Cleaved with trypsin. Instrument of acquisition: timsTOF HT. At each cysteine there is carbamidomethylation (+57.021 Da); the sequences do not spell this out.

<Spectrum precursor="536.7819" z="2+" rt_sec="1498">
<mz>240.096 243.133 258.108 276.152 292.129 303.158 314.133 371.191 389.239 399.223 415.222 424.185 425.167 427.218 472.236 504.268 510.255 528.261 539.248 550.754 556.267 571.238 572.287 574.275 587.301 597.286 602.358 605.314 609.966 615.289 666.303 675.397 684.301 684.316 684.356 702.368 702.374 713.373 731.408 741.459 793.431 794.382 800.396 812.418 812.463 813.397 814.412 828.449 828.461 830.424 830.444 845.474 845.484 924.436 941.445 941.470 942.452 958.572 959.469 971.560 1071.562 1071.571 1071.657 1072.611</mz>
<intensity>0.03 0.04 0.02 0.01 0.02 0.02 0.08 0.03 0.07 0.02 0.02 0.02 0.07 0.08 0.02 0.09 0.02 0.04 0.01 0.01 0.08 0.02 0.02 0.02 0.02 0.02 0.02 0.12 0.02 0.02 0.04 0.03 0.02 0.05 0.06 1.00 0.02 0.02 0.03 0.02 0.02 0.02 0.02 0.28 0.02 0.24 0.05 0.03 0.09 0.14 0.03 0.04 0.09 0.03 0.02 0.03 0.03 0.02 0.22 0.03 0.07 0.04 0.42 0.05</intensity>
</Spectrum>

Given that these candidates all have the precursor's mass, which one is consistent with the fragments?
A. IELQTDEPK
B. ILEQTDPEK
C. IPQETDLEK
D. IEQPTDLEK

Which one? D, IEQPTDLEK. Number of matched b and y ions: 3 for A, 2 for B, 7 for C and 11 for D.

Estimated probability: 0.99
Assigned peaks: internal EQ-18 (240.096); b2 (243.133); internal EQ (258.108); y2 (276.152); y5^2+ (303.158); internal PTD (314.133); b3 (371.191); y3 (389.239); internal PTDL (427.218); y4 (504.268); prec-17^2+ (528.261); y5-18 (587.301); y5 (605.314); b6-18 (666.303); b6 (684.316); y6-18 (684.356); y6 (702.368); y7-18 (812.418); y7-17 (813.397); y7 (830.424); y8-18 (941.470); y8-17 (942.452); y8 (959.469)